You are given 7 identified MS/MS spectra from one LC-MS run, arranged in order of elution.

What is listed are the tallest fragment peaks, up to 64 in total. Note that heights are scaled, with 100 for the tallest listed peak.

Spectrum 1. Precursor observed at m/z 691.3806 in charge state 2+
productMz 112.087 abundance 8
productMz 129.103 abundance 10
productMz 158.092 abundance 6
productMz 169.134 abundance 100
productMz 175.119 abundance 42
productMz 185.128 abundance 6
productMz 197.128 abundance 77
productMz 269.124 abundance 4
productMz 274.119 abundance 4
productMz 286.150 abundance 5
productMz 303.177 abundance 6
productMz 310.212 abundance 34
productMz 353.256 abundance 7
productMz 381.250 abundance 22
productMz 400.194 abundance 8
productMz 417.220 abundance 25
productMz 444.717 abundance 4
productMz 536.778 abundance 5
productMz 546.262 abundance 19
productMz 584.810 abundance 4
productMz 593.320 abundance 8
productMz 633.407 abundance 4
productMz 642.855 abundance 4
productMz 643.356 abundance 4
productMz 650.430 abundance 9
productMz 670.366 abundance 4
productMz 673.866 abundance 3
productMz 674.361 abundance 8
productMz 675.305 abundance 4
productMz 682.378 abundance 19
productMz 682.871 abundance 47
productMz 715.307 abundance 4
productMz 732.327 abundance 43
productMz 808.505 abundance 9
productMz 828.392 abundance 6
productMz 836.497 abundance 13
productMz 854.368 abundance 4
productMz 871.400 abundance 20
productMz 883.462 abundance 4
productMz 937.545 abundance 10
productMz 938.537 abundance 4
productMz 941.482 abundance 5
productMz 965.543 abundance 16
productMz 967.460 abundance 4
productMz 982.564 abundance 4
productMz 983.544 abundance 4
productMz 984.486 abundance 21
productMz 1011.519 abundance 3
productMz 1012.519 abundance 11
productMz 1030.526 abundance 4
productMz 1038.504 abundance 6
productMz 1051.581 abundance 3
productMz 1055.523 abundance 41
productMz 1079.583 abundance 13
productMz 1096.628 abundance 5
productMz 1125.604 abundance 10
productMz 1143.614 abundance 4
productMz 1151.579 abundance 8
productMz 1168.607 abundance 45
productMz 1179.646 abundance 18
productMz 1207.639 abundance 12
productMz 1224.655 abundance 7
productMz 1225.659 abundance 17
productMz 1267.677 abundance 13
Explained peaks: 169.134: a2, 197.128: b2, 682.871: precursor-NH3 2+, 1168.607: y10-NH3, 732.327: y6, 175.119: y1, 1055.523: y9-NH3, 310.212: b3, 417.220: y3, 381.250: b4, 984.486: y8-NH3, 871.400: y7-NH3, 546.262: y4, 682.378: precursor-H2O 2+, 1179.646: a11, 965.543: b9, 1079.583: b10, 1267.677: y11-NH3, 836.497: b8, 1207.639: b11, 937.545: a9, 650.430: b6, 808.505: a8, 112.087: imm(R-NH3), 400.194: y3-NH3, 593.320: y10 2+, 353.256: a4, 303.177: y2, 185.128: int LA, 158.092: y1-NH3, 536.778: y9 2+, 286.150: y2-NH3, 643.356: y11 2+ M+1, 715.307: y6-NH3, 633.407: b6-NH3, 444.717: y7 2+, 584.810: y10-NH3 2+, 675.305: y5, 642.855: y11 2+
What it could be:
1. PVLALRGEENQR: 99%

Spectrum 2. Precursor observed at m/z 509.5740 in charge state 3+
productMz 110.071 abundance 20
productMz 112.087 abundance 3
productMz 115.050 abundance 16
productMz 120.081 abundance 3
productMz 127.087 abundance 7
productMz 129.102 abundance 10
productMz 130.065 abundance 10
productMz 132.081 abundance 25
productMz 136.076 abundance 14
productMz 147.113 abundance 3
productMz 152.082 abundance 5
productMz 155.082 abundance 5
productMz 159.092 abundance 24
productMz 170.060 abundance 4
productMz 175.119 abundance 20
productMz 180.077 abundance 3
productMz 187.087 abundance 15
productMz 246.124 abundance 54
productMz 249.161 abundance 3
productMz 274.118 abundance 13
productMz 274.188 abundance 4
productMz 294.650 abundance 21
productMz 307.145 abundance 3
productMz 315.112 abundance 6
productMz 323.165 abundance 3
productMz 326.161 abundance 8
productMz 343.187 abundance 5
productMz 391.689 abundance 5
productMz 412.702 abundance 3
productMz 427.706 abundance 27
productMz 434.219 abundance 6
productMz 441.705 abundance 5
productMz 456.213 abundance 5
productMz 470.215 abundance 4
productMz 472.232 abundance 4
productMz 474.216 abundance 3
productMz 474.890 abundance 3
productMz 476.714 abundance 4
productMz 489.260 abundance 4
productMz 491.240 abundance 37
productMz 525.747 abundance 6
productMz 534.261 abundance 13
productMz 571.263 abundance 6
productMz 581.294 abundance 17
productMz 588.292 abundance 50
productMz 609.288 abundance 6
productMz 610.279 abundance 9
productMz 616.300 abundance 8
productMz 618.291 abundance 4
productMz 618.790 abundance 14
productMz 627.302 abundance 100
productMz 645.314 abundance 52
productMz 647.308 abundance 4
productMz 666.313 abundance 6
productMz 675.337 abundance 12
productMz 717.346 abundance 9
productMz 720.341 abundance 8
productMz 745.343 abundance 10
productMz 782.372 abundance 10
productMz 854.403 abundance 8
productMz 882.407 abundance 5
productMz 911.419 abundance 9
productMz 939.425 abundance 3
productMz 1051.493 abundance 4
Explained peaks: 627.302: y10 2+, 246.124: y4 2+, 645.314: y6, 588.292: y5, 491.240: y4, 159.092: imm(W), 294.650: y5 2+, 110.071: imm(H), 175.119: y1, 618.790: y10-NH3 2+, 274.118: b2, 534.261: y9 2+, 782.372: y7, 745.343: b5, 911.419: y8, 717.346: a5, 720.341: y11 2+, 616.300: b4, 854.403: a6, 127.087: int GP-CO, 609.288: int WREH, 434.219: y3, 571.263: y5-NH3, 315.112: int PGC(cam), 525.747: y9-NH3 2+, 882.407: b6, 441.705: b6 2+, 456.213: y8 2+, 155.082: int GP, 391.689: y7 2+, 343.187: int WR, 470.215: b7 2+, 618.291: y10-H2O 2+, 472.232: int WRE, 274.188: y2, 323.165: y6 2+, 112.087: imm(R-NH3), 474.216: y4-NH3, 939.425: b7
What it could be:
1. SWWREHGPGC(cam)VR: 99%

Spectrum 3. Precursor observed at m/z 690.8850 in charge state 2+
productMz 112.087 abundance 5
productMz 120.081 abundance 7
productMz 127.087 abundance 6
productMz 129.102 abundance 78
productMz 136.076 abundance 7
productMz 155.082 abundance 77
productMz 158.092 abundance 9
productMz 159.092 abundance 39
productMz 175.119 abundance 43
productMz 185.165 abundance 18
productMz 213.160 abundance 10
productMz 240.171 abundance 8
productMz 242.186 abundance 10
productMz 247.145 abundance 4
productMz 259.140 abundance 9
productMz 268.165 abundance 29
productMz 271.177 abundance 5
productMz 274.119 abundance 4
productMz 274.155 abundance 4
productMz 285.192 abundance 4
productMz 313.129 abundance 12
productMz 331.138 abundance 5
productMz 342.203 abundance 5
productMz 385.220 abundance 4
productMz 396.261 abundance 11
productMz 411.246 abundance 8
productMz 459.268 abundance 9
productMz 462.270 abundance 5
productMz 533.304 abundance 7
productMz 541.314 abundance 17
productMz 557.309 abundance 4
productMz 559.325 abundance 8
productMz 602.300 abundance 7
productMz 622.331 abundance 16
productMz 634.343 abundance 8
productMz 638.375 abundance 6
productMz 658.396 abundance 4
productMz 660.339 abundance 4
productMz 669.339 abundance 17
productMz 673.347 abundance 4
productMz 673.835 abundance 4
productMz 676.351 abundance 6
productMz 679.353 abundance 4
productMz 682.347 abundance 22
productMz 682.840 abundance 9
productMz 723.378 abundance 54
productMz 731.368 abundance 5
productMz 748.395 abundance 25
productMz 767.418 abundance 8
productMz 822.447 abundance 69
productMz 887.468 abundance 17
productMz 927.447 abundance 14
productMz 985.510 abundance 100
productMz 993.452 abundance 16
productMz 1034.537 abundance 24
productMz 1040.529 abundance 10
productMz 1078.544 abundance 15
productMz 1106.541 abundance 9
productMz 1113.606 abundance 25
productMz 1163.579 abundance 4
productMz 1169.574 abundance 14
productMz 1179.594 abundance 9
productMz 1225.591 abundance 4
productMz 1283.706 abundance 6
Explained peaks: 985.510: y8, 155.082: b2, 822.447: y7, 723.378: y6, 175.119: y1, 268.165: b3, 1113.606: y9, 541.314: b5-H2O, 622.331: y5, 396.261: b4, 242.186: int LK, 459.268: y4, 158.092: y1-NH3, 559.325: b5, 240.171: a3, 136.076: imm(Y), 1283.706: y11, 127.087: a2, 271.177: y2-NH3, 112.087: imm(R-NH3), 462.270: int GLKY, 557.309: y9 2+, 385.220: y3-NH3, 658.396: b6
What it could be:
1. PGLKYVTYGNIR: 99%

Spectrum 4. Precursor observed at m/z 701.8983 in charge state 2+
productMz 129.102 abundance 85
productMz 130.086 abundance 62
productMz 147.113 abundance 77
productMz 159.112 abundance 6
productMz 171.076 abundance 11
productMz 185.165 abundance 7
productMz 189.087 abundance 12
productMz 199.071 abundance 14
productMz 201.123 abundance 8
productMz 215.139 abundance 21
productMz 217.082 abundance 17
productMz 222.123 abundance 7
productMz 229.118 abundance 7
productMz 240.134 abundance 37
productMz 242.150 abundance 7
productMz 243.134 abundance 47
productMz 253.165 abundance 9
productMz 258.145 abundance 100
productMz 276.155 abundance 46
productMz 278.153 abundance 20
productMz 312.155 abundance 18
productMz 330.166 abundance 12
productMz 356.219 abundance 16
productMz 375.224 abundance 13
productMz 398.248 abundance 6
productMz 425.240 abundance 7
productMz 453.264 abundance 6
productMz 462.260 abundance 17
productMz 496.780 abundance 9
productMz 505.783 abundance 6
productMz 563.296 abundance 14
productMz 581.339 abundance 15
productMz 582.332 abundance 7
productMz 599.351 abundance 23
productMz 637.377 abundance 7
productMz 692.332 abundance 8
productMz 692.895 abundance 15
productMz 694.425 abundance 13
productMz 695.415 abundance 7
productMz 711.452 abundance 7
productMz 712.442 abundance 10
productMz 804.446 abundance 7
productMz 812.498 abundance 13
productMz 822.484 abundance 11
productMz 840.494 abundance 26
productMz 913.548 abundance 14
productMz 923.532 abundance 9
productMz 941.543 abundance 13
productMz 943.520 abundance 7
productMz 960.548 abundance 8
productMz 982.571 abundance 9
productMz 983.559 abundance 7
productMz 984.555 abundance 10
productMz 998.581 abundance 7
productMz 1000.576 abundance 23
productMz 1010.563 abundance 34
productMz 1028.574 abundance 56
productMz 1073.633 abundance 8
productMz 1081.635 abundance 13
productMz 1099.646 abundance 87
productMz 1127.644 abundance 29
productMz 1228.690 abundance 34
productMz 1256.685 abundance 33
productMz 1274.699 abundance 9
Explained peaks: 258.145: y2-H2O, 1099.646: a10, 129.102: y1-H2O, 147.113: y1, 130.086: y1-NH3, 1028.574: b9, 276.155: y2, 1228.690: a11, 1010.563: b9-H2O, 1256.685: b11, 1127.644: b10, 840.494: b7, 599.351: b5, 1000.576: a9, 312.155: b3-H2O, 462.260: y4, 217.082: b2, 581.339: b5-H2O, 692.895: precursor-H2O 2+, 913.548: a8, 199.071: b2-H2O, 812.498: a7, 375.224: y3, 694.425: b6-H2O, 941.543: b8, 189.087: a2, 330.166: b3, 822.484: b7-H2O, 712.442: b6, 923.532: b8-H2O, 201.123: int SI, 1073.633: y9, 960.548: y8, 637.377: y11 2+, 804.446: y7, 943.520: y8-NH3, 425.240: b4-H2O, 695.415: b6-NH3, 229.118: int VE, 242.150: int LQ, 398.248: int RLQ, 505.783: b9-H2O 2+
What it could be:
1. ESILRLQTSVEK: 99%

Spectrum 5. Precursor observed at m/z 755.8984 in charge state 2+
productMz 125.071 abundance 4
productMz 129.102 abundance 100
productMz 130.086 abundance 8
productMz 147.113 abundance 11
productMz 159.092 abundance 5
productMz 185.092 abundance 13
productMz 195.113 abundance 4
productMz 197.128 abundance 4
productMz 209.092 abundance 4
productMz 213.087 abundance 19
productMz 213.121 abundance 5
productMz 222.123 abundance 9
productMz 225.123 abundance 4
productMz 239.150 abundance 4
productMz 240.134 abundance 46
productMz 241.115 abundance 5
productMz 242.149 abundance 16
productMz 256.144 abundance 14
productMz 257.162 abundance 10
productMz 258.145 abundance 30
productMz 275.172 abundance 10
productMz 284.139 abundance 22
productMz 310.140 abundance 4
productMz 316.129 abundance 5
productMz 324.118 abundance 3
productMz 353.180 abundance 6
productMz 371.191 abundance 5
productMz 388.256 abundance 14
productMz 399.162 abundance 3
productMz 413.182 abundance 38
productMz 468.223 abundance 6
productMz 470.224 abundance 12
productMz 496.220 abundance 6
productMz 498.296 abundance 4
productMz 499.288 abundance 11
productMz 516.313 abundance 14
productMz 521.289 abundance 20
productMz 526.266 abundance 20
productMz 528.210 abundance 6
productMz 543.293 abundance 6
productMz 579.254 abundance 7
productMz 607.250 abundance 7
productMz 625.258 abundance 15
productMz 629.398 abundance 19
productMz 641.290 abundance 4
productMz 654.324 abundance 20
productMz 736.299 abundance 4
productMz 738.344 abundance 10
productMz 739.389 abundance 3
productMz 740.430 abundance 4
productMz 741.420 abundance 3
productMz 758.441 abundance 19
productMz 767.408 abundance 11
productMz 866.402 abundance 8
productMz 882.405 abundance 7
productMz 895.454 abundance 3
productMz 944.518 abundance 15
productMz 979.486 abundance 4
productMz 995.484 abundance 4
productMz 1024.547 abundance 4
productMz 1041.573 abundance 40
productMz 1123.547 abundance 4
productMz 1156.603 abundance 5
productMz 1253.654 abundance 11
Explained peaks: 129.102: y1-H2O, 240.134: b2-H2O, 1041.573: y8, 413.182: int PWE, 258.145: b2, 284.139: int PW, 521.289: y8 2+, 654.324: int PWELQ, 526.266: int PWEL, 758.441: y6, 629.398: y5, 213.087: int PD, 242.149: int LQ, 625.258: int PDPWE, 944.518: y7, 256.144: int PW-CO, 516.313: y4, 388.256: y3, 185.092: int PD-CO, 470.224: b4, 1253.654: y10, 499.288: y4-NH3, 767.408: int PWELQL, 147.113: y1, 738.344: int PDPWEL, 257.162: y2-H2O, 275.172: y2, 130.086: y1-NH3, 882.405: b7, 528.210: int DPWE, 353.180: int ELQ-H2O, 496.220: int PDPW, 316.129: int WE, 159.092: imm(W), 371.191: int ELQ, 1156.603: y9, 1123.547: b9, 1024.547: y8-NH3, 995.484: b8, 740.430: y6-H2O, 310.140: int PDP, 741.420: y6-NH3
What it could be:
1. KEPDPWELQLQK: 99%

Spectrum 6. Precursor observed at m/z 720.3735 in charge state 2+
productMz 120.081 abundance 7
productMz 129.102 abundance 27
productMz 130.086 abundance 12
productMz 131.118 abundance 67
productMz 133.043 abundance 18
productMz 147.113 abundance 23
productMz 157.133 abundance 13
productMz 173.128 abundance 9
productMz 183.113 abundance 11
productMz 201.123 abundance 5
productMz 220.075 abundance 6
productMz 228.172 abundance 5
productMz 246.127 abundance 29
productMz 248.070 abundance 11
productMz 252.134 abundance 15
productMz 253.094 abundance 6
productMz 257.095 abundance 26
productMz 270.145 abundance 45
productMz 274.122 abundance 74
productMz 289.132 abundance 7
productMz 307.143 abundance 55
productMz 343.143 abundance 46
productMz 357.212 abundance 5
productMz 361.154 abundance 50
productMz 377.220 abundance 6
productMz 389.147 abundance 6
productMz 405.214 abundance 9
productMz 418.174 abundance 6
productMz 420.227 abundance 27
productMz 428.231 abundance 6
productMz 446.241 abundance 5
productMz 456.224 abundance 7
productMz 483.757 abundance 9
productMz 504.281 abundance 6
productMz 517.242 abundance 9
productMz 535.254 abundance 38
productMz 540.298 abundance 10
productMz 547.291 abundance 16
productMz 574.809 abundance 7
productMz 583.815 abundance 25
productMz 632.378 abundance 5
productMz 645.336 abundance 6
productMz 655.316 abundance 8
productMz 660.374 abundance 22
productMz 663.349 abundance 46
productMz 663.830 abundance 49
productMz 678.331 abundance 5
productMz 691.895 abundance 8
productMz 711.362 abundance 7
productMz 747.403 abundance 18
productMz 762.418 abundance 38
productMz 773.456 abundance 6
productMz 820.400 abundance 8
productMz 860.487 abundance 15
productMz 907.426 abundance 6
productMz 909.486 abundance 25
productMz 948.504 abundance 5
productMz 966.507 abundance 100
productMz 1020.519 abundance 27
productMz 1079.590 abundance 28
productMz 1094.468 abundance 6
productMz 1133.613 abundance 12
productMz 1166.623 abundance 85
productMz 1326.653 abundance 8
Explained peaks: 966.507: y8, 1166.623: y10, 274.122: b2, 307.143: y2, 361.154: b3, 663.830: y11 2+, 663.349: y5, 343.143: b3-H2O, 535.254: y4, 762.418: y6, 246.127: a2, 1079.590: y9, 420.227: y3, 129.102: y1-H2O, 1020.519: b9, 909.486: y7, 583.815: y10 2+, 147.113: y1, 133.043: imm(C(cam)), 130.086: y1-NH3, 248.070: int C(cam)S, 183.113: int SL-H2O, 540.298: y9 2+, 517.242: y4-H2O, 173.128: int SL-CO, 483.757: y8 2+, 405.214: int SLGF, 655.316: y11-NH3 2+, 1326.653: y11, 574.809: y10-H2O 2+, 456.224: b4-H2O, 711.362: precursor-H2O 2+, 120.081: imm(F), 289.132: y2-H2O, 418.174: int C(cam)SLG, 389.147: int DIC(cam), 645.336: y5-H2O, 220.075: int C(cam)S-CO, 201.123: int SL, 678.331: b6, 948.504: y8-H2O, 228.172: int VK, 446.241: y7-H2O 2+, 357.212: int KDI
What it could be:
1. LC(cam)SLGFVKDIC(cam)K: 99%

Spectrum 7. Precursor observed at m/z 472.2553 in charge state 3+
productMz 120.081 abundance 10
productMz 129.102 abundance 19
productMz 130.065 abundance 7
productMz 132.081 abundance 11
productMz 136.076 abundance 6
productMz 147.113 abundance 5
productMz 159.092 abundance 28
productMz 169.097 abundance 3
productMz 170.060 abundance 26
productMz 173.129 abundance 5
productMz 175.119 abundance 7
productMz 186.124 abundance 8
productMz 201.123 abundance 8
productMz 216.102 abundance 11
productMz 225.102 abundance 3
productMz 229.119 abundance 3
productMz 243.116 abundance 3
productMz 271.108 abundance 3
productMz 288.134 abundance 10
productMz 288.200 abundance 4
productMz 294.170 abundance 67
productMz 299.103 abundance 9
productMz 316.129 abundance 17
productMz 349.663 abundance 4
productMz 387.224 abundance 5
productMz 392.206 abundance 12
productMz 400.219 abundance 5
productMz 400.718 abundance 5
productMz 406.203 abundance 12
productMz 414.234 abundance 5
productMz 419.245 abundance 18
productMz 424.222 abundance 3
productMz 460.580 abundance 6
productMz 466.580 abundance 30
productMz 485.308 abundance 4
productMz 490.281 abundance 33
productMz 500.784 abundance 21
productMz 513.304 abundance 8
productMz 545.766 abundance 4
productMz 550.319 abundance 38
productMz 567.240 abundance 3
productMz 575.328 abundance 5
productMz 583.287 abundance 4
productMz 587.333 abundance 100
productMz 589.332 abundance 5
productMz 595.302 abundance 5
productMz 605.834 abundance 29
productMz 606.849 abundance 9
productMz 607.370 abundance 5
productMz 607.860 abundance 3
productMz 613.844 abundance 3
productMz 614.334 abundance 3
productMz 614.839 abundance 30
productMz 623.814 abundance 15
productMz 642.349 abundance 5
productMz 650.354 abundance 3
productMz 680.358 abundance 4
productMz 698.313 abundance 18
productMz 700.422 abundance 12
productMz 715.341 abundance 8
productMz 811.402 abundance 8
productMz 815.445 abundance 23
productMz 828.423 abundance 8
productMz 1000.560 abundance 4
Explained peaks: 587.333: y5, 294.170: y5 2+, 550.319: y10 2+, 490.281: y4, 466.580: precursor-NH3 3+, 614.839: y11 2+, 605.834: y11-H2O 2+, 159.092: imm(W), 815.445: y7, 500.784: y9 2+, 698.313: b6-NH3, 419.245: y3, 316.129: b2, 406.203: b7-NH3 2+, 700.422: y6, 288.134: a2, 186.124: int GK, 811.402: b7-NH3, 715.341: b6, 201.123: int EV-CO, 828.423: b7, 175.119: y1, 400.219: int VGKD, 414.234: int EVGK, 349.663: b6-NH3 2+, 583.287: b5-NH3, 288.200: y2, 1000.560: y9, 229.119: int EV, 169.097: int PA
What it could be:
1. WEVGKDLPAMLR: 99%

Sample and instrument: Sample conditions: run type: standard. The fragments were produced by HCD. These are synthetic peptides, not a digest.